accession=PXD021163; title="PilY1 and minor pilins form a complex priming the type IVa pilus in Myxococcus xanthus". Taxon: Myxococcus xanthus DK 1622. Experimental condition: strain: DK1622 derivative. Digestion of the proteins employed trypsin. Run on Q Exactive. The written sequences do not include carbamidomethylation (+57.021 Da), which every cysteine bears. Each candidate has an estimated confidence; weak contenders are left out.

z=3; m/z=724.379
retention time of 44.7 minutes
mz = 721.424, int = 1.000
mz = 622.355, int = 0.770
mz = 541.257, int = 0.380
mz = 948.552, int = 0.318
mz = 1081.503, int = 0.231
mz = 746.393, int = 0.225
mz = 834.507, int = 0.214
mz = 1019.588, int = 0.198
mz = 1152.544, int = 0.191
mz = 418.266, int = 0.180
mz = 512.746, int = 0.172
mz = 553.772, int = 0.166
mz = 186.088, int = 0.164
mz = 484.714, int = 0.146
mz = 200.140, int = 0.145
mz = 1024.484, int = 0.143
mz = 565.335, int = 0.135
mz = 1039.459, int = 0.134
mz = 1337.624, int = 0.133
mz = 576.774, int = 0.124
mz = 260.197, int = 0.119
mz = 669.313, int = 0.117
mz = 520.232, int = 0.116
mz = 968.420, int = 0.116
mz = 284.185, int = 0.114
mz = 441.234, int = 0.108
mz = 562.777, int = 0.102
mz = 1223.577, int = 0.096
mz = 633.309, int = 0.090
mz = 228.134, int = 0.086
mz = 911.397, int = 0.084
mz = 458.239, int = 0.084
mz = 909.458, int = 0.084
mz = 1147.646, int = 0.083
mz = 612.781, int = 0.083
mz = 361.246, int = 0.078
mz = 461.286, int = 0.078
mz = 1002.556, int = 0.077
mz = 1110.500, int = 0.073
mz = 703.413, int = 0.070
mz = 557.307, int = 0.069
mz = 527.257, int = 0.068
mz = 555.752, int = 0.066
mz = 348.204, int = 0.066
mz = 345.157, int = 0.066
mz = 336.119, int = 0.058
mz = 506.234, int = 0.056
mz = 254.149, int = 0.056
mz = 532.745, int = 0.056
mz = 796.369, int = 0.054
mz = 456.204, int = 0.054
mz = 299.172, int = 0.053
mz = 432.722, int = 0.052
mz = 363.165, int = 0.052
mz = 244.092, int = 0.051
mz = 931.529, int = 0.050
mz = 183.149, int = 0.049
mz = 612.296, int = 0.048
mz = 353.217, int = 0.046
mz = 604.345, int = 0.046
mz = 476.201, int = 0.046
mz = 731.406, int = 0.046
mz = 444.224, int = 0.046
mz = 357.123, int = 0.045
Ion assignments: [(260.20, "y2+"), (361.25, "y3+"), (418.27, "y4+"), (565.34, "y5+"), (622.36, "y6+"), (721.42, "y7+"), (834.51, "y8+"), (948.55, "y9+"), (1019.59, "y10+"), (1147.65, "y12+"), (461.29, "b4+"), (746.39, "b8+"), (909.46, "b9+"), (1024.48, "b10+"), (512.75, "b10++"), (1081.50, "b11+"), (541.26, "b11++"), (1152.54, "b12+"), (576.77, "b12++"), (1223.58, "b13+"), (612.30, "b13++"), (1337.62, "b14+"), (669.31, "b14++"), (604.35, "y6-H2O+"), (703.41, "y7-H2O+"), (931.53, "y9-NH3+"), (1002.56, "y10-NH3+"), (532.75, "b11-NH3++"), (183.15, "a2+"), (186.09, "internal-AN"), (200.14, "internal-NI-CO"), (228.13, "internal-NI"), (244.09, "internal-DGA"), (299.17, "internal-ANI"), (336.12, "internal-YDG"), (348.20, "internal-PIH"), (363.17, "internal-GFGT")]
Best match: IPIHGGGNYDGAANIVGFGTLK (prob. 99%)
Modified residues: none
Formula: C98H151N27O29
Backbone bonds with an ion: 14 of 21
Taxon: Myxococcus xanthus
Precursor neutral mass: 2170.115 Da
Order taken from the database: I1-H4, G5-N8, L21-K22